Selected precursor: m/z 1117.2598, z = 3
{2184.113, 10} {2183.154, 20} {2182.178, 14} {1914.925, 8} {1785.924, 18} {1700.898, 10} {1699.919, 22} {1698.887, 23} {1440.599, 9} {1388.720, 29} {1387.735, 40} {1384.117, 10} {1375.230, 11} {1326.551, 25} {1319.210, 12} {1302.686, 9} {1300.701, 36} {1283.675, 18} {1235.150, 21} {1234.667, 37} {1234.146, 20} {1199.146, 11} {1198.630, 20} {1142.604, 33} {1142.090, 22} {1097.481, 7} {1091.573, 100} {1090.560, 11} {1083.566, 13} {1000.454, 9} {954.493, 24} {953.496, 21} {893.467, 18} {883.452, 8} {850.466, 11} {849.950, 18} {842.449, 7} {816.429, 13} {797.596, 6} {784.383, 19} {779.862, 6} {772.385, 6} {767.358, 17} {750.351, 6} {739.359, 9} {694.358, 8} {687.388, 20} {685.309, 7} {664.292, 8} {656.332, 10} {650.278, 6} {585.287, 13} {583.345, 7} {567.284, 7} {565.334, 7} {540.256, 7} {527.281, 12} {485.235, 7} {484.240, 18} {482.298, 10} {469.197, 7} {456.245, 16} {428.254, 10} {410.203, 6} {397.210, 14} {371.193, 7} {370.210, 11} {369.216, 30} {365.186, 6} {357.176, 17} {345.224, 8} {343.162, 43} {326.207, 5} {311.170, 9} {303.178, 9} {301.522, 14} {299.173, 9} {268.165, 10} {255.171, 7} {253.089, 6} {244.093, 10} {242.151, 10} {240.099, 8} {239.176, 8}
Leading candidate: VENLEQAVALTPGLESPTISPLHHEGWVAVR
Assignment confidence: near certain
Formula: C150H237N41O46; Monoisotopic mass: 3348.7466 Da; From protein: ATP phosphoribosyltransferase (hisG, A0ABY6I4W2)
What each peak is: y20 2+ 1091.573 | b3 343.162 | y12 1387.735 | y11 1300.701 | LTPG internal 369.216 | b9 954.493 | y15 1698.887 | y21 2+ 1142.090 | y8 953.496 | y22 2+ 1198.630 | y23 2+ 1234.146 | y6 687.388 | b7 784.383 | y16 1785.924 | y24 2+ 1283.675 | y16 2+ 893.467 | PGLES internal 484.240 | y15 2+ 849.950 | ENL internal 357.176 | b7-NH3 767.358 | b4 456.245 | PGLE internal 397.210 | y20 2182.178 | y7 816.429 | b5 585.287 | y25 2+ 1319.210 | y9 1090.560 | b23 2+ 1199.146 | QAVA internal 370.210 | PGL internal 268.165 | AVA internal 242.151 | EN internal 244.093 | QAV internal 299.173 | b8 883.452 | y3 345.224 | y12 2+ 694.358 | NLEQ internal 485.235 | LEQ internal 371.193 | b5-H2O 567.284

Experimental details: Sample origin: Streptomyces peucetius subsp. caesius. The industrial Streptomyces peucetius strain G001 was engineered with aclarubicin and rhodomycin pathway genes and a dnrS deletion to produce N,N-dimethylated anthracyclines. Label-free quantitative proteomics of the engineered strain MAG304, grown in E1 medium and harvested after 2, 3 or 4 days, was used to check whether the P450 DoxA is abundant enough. Protease used: trypsin. Acquisition: HCD on Q Exactive HF.